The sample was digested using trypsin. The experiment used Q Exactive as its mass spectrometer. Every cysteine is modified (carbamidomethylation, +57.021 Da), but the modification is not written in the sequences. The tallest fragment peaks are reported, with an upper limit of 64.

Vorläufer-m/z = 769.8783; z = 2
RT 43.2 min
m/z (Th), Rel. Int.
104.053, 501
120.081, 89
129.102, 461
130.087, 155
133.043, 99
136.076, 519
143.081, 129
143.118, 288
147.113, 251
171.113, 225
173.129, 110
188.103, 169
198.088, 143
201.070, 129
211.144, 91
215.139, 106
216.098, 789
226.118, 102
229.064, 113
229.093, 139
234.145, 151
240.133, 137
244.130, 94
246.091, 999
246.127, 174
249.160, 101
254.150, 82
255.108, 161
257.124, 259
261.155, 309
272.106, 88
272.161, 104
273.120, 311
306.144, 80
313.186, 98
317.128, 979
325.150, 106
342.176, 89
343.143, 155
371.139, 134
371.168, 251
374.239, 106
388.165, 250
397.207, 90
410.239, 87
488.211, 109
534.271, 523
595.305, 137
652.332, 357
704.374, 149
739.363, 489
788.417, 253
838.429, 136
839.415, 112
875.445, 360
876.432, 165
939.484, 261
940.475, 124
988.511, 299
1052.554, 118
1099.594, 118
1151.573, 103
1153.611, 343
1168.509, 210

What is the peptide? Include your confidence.
MNAAYIGNGICINK (99%)

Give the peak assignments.
104.053 is M immonium; 129.102 is y(1)-H2O; 130.087 is y(1)-NH3; 133.043 is C(cam) immonium; 136.076 is Y immonium; 143.081 is AA internal; 143.118 is IG-CO internal; 147.113 is y(1); 171.113 is IG internal; 229.064 is b(2)-NH3; 229.093 is GNG internal; 244.130 is y(2)-NH3; 246.091 is b(2); 257.124 is NAA internal; 261.155 is y(2); 306.144 is AAY internal; 317.128 is b(3); 342.176 is IGNG internal; 371.139 is b(4)-NH3; 374.239 is y(3); 388.165 is b(4); 534.271 is y(4); 704.374 is y(6); 875.445 is y(8)
Probable co-eluting peptide: NTGLTLTVSGPTYSK (2+, m/z 769.91): 216.098 is b(2); 234.145 is y(2); 273.120 is b(3); 397.207 is y(3); 595.305 is y(5); 652.332 is y(6); 739.363 is y(7); 838.429 is y(8); 939.484 is y(9); 1153.611 is y(11)